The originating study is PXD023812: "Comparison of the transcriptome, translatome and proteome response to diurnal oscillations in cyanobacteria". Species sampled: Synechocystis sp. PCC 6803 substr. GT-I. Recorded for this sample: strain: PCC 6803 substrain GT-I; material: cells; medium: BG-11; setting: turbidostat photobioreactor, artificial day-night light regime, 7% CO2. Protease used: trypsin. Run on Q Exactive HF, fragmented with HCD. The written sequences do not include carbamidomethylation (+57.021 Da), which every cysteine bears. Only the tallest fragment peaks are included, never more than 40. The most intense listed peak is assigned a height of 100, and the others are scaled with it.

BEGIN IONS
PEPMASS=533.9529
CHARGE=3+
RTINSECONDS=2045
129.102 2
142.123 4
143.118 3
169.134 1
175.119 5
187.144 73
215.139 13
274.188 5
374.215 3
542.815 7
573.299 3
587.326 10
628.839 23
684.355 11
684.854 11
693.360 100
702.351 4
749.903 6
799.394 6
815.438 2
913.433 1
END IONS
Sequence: TIEGDRLLDNVQAR, very high
Elemental formula: C66H114N22O24
Monoisotopic mass: 1598.8376 Da
Explained intensity: 88%
Backbone bonds with an ion: 9 of 13
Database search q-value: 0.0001
Fragment assignments:
- y1, 175.119
- y3, 374.215
- y5, 587.326
- y6, 702.351
- y7, 815.438
- y9²⁺, 542.815
- y11²⁺, 628.839
- y12²⁺, 693.360
- y13²⁺, 749.903
- b2, 215.139
- y12-NH3²⁺, 684.854
- a2, 187.144